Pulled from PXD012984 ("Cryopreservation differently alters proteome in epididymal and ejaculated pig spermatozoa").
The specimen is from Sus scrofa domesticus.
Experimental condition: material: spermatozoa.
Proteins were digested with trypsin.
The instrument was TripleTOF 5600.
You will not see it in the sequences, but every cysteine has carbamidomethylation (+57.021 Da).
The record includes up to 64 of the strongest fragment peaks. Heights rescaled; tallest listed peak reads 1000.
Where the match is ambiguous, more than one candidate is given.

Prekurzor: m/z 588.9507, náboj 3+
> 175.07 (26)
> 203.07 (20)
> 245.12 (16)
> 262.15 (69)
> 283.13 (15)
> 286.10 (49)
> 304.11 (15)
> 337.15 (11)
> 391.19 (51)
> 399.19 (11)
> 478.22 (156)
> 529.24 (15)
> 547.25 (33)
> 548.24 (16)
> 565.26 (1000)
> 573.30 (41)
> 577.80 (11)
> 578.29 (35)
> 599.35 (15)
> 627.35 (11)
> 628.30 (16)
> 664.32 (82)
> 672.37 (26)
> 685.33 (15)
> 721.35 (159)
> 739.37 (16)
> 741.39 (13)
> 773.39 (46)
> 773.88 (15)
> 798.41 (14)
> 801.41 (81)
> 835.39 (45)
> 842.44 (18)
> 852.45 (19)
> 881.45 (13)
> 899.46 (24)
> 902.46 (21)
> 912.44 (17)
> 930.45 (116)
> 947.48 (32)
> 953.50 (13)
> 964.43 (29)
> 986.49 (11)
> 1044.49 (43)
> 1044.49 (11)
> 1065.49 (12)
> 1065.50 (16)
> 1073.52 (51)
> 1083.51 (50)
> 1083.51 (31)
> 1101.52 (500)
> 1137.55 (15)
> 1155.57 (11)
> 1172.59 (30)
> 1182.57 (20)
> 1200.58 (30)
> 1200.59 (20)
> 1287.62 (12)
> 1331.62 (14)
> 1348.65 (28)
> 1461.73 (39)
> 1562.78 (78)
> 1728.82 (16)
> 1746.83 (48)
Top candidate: DSTIRVEENGVSSESR, secure
Modified residues: none
Monoisotopic mass: 1763.8286 Da
Backbone bonds with an ion: 13 of 15
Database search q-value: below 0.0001
Measured neutral mass: 1763.830 Da
Peak identities: y2 +SR at 262.15, y3 +E at 391.19, y4 +S at 478.22, y5 +S at 565.26, y5²⁺ at 283.13, y6 +V at 664.32, y7 +G at 721.35, y8 +N at 835.39, y9 +E at 964.43, y10²⁺ +E at 547.25, y12 +RV at 1348.65, y13 +I at 1461.73, y14 +T at 1562.78, b2 +DS at 203.07, b3 +T at 304.11, b5 +IR at 573.30, b6 +V at 672.37, b7 +E at 801.41, b8 +E at 930.45, b9 +N at 1044.49, b10 +G at 1101.52, b11 +V at 1200.59, b12 +S at 1287.62, y2-NH3 at 245.12, y5-NH3 at 548.24, y12-NH3 at 1331.62, b3-H2O at 286.10, b4-H2O at 399.19, b8-H2O at 912.44, b10-H2O at 1083.51, b11-H2O at 1182.57, a2 at 175.07, a8 at 902.46, a10 at 1073.52, a11 at 1172.59